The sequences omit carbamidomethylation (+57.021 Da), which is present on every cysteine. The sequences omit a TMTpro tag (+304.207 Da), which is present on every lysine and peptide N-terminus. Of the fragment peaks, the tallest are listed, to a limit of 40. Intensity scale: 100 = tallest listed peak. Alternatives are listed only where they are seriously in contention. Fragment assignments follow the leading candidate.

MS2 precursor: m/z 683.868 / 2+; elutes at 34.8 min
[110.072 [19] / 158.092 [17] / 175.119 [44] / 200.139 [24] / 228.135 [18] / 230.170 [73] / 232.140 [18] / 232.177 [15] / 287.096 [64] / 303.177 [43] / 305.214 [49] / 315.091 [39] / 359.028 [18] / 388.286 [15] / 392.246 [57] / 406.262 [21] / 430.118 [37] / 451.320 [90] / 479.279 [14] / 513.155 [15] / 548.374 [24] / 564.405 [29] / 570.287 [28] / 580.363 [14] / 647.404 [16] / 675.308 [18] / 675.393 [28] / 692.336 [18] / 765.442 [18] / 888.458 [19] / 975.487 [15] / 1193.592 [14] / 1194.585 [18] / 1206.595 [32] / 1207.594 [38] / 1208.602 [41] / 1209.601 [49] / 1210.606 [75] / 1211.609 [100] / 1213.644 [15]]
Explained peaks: 392.246 (b1); 305.214 (whole tag); 175.119 (y1); 303.177 (y3); 675.393 (b4); 888.458 (y8); 675.308 (y6-17); 692.336 (y6); 158.092 (y1-17); 647.404 (a4); 975.487 (y9); 479.279 (b2)
Proposed sequence: SSPVPYEGAR
Certainty: high, 99%
Modified residues: only the fixed ones; Backbone bonds with an ion: 5 of 9; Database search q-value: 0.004; Precursor neutral mass: 1365.721 Da; Residues the ladder does not order: P3-V4, P5-E7, G8-A9

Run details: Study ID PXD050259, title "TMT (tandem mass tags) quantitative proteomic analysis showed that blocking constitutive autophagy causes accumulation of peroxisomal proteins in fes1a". Source species: Arabidopsis thaliana. Sample conditions: material: seedlings; medium: MS solid medium. The peptides result from digestion with trypsin. Fragment spectra were generated by HCD and measured on Q Exactive HF.